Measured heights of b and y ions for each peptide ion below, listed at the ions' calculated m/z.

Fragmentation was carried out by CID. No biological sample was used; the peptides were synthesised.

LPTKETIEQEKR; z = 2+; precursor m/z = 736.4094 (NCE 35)
303.214 50 [y2], 560.315 38 [y4], 569.329 38 [b5], 580.817 12 [y9 2+], 631.341 12 [y10 2+]
689.358 50 [y5], 802.442 25 [y6], 903.489 75 [y7], 1032.532 100 [y8], 1169.605 25 [b10]
1297.700 25 [b11]

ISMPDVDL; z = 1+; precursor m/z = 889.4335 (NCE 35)
346.197 2 [y3], 544.244 3 [b5], 558.277 100 [y5], 643.312 20 [b6], 689.317 29 [y6]
758.339 28 [b7], 776.349 3 [y7]

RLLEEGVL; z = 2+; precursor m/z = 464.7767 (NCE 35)
132.102 3 [y1], 231.170 1 [y2], 270.192 1 [b2], 288.192 2 [y3], 349.695 5 [b6 2+]
383.277 3 [b3], 399.229 89 [b7 2+], 417.234 5 [y4], 512.319 7 [b4], 546.277 3 [y5]
641.362 5 [b5], 698.383 21 [b6], 797.452 100 [b7]